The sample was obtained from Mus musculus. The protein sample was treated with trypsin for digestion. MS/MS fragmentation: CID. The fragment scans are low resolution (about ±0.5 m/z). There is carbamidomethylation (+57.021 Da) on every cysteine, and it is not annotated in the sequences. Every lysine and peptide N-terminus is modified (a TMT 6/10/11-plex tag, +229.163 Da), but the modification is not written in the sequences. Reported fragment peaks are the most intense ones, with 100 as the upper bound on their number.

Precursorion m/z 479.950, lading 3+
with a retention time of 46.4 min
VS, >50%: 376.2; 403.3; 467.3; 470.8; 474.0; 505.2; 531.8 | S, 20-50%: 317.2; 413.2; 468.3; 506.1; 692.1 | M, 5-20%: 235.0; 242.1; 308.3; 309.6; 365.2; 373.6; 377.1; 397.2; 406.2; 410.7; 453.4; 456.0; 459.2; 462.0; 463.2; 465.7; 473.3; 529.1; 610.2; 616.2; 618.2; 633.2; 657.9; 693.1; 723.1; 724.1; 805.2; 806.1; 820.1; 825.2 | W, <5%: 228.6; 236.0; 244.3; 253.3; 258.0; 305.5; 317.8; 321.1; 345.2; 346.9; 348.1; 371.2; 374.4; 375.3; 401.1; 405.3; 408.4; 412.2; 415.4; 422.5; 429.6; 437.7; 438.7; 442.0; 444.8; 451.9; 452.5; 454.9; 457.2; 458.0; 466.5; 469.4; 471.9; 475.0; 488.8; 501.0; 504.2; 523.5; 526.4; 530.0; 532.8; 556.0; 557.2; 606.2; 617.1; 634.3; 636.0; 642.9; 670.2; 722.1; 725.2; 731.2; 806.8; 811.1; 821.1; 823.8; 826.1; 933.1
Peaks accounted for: 376.2 [y1+ +K], 505.2 [y2+ +E], 633.2 [y3+ +Q], 317.2 [y3++], 373.6 [y4++ +I], 529.1 [b3+ +EGI], 692.1 [b4+ +Y], 805.2 [b5+ +I], 403.3 [b5++], 467.3 [b6++ +Q], 531.8 [b7++ +E], 474.0 [parent-H2O+++], 377.1 [y1+ M+1], 506.1 [y2+ M+1], 530.0 [b3+ M+1], 634.3 [y3+ M+1], 693.1 [b4+ M+1], 806.1 [b5+ M+1]
Sequences that fit:
#1 EGIYIQEK | very likely
Modifications: only the fixed ones; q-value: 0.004; Protein match: Dystonin (Dst, Q91ZU6); Species: Mus musculus